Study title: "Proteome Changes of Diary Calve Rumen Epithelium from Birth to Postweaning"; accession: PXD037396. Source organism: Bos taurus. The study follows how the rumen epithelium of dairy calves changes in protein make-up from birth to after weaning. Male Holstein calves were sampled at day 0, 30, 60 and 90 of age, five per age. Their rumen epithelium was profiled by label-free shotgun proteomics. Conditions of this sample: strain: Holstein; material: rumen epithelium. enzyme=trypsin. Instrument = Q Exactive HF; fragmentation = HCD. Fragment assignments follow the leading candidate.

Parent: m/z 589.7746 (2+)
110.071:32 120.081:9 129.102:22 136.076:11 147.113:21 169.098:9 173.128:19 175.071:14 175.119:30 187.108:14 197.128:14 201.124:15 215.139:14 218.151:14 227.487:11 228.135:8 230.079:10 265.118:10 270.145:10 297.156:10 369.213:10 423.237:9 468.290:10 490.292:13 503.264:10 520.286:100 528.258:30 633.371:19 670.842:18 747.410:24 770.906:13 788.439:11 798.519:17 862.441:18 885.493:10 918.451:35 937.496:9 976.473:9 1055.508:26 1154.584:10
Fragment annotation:
| m/z | ion |
|---|---|
| 120.08 | imm(F) |
| 175.07 | a2 |
| 175.12 | y1 |
| 423.24 | y3 |
| 503.26 | y4-NH3 |
| 520.29 | y4 |
| 633.37 | y5 |
| 747.41 | y6 |
| 862.44 | y7 |
Candidates, best first:
1. DSNDNLPTFR	very high
Formula: C49H75N15O19; Calculated monoisotopic mass: 1177.5364 Da; Protein match: Desmocollin-3 (DSC3, Q28060); Position in protein: 346-355; Organism: Bos taurus; Measured neutral mass: 1177.535 Da; Order not shown by the fragments: D1-N3, T8-F9
Probably co-isolated: AGVSISVVHGNLSEEAAK (3+), giving y1 147.11, y2 218.15, b3 228.14, y9 918.45, y10 1055.51, y11 1154.58